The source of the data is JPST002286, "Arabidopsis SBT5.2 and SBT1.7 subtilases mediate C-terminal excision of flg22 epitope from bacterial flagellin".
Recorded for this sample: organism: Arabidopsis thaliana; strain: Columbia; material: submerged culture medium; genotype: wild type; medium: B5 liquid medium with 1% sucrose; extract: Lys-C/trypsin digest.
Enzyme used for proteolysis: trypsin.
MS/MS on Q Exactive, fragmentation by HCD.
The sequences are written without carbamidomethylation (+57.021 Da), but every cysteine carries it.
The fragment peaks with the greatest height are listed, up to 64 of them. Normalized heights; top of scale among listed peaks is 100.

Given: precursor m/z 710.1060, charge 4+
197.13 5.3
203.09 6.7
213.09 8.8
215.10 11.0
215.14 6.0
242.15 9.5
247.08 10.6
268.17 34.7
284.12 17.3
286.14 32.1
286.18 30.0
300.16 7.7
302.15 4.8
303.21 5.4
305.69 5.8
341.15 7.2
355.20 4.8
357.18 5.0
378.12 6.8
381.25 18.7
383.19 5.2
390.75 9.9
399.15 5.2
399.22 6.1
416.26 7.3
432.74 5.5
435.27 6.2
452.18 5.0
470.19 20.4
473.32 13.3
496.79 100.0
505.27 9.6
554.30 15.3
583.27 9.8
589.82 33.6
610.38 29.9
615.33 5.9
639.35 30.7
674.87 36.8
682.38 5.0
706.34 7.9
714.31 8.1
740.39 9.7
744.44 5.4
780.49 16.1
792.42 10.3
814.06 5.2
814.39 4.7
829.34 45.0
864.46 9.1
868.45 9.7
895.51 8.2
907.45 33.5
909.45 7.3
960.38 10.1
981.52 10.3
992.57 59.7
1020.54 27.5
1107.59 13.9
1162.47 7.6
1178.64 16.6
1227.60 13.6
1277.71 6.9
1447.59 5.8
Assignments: internal-IT-H2O at 197.13, internal-MA at 203.09, internal-DP at 213.09, internal-IT at 215.14, internal-AVA at 242.15, internal-MD at 247.08, b3-H2O at 268.17, internal-PGE at 284.12, internal-VAD at 286.14, b3 at 286.18, internal-GEI at 300.16, internal-MAV at 302.15, y2 at 303.21, y5^2 at 305.69, internal-PGEG at 341.15, internal-AVAD at 357.18, internal-MDM at 378.12, b4-H2O at 381.25, internal-VADP at 383.19, y7^2 at 390.75, internal-ADPD at 399.15, internal-PGEGE at 470.19, y4 at 473.32, y9^2 at 496.79, y10^2 at 554.30, internal-PGEGEI at 583.27, y11^2 at 589.82, y5 at 610.38, y12^2 at 639.35, y13^2 at 674.87, b7 at 682.38, y14^2 at 740.39, y7 at 780.49, b9 at 868.45, y8 at 895.51, b10 at 981.52, y9 at 992.57, y10 at 1107.59, y11 at 1178.64, b12 at 1227.60, y12 at 1277.71
Leading candidate: AITLPGEGEIMDMMAVADPDAVHAVRK
Estimated probability: 99%
Not ruled out: none found
Modifications: none; Calculated monoisotopic mass: 2836.3922 Da; Mass error: +1.0 ppm; Explained intensity: 74%; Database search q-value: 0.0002